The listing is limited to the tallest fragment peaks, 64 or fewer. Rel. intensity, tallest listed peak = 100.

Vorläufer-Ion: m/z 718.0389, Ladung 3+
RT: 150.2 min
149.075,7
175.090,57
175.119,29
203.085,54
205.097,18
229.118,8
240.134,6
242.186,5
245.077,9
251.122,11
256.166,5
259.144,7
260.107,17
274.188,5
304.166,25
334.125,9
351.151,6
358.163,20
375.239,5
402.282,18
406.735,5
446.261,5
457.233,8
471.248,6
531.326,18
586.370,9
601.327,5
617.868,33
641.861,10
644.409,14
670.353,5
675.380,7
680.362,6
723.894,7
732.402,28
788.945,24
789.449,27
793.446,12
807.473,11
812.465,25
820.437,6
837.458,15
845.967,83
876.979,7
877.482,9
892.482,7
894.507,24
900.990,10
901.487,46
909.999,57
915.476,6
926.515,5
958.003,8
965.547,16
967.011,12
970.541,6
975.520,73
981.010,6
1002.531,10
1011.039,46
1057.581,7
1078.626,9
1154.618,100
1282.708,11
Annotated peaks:
- y1, 175.12
- y2, 274.19
- y3, 402.28
- y4, 531.33
- y5, 644.41
- y6, 807.47
- y7, 894.51
- y8, 965.55
- y9, 1078.63
- y10²⁺, 617.87
- y11²⁺, 675.38
- y12²⁺, 732.40
- y13²⁺, 788.95
- y14²⁺, 845.97
- y15²⁺, 910.00
- y16²⁺, 975.52
- y17²⁺, 1011.04
- b2, 203.09
- b3, 334.13
- y7-NH3, 877.48
- y12-NH3²⁺, 723.89
- y14-NH3²⁺, 837.46
- y15-H2O²⁺, 900.99
- y15-NH3²⁺, 901.49
- y16-NH3²⁺, 967.01
- y17-NH3²⁺, 1002.53
- a2, 175.09
- internal MQ, 260.11
- y13²⁺ M+1, 789.45
Candidates, best first:
1) MAMQNLNDRLASYLEKVR (firm, 99%)
Molecular formula: C91H154N28O28S2
Calculated mass: 2151.0929 Da
Explained intensity: 66%
Protein match: Keratin, type I cytoskeletal 20 (KRT20, P35900)
Species: Homo sapiens
Measured neutral mass: 2151.095 Da
Stretches of unproven order: none

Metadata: Species sampled: Homo sapiens. Recorded for this sample: material: colon mucosa biopsy (sigmoid); clinical group: ulcerative colitis (non-inflamed tissue); method: nanoLC C18, Q Exactive Plus, positive DDA, label-free. Digestion was done with trypsin. Note that fragmentation was by HCD.